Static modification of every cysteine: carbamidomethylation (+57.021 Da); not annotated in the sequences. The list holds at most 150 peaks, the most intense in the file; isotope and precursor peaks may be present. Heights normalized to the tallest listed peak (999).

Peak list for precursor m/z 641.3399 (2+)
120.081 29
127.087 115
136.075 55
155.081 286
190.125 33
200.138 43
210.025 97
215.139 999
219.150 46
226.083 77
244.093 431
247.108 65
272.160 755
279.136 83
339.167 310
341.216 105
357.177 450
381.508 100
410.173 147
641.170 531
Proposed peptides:
  ENLIYTYIGPV - 80%
Measured neutral mass: 1280.665 Da
Peaks accounted for:
- 215.14: y2
- 272.16: y3
- 357.18: b3
- 244.09: b2
- 339.17: b3-H2O
- 155.08: GP internal
- 127.09: GP-CO internal
- 341.22: NLI internal
- 226.08: b2-H2O
- 136.08: imm Y

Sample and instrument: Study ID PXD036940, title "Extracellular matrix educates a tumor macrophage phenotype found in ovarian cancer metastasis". The biological source of the sample is Homo sapiens. The sample: clinical group: ovarian cancer metastasis; extract: ECM enrichment, urea solubilization, trypsin digest. Cleaved with trypsin. Source instrument: Q Exactive.